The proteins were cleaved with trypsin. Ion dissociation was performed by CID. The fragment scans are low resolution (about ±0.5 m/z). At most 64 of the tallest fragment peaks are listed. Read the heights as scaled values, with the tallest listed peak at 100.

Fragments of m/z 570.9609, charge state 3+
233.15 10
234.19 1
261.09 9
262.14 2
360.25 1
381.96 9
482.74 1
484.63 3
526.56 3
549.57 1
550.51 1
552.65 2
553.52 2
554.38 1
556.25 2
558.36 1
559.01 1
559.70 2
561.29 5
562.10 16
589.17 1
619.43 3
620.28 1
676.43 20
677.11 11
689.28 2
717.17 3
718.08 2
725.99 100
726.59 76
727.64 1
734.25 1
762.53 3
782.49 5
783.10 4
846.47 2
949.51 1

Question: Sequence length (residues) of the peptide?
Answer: Peptide length = 16 residues.

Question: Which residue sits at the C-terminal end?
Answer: K, lysine.

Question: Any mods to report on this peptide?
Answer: No, none.

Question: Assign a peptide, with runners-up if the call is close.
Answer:
- FLVNDASSDPGKFVSK (very strong, 99%)

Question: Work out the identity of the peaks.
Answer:
mz,ion
233.15,a2
261.09,b2
381.96,y7++
484.63,y14+++
526.56,y10++
561.29,a5
562.10,y11++
619.43,y12++
676.43,y13++
725.99,y14++
762.53,y7
782.49,y15++

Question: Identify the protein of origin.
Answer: Aminopeptidase N (A0A8W8MFB7), residues 601 to 616.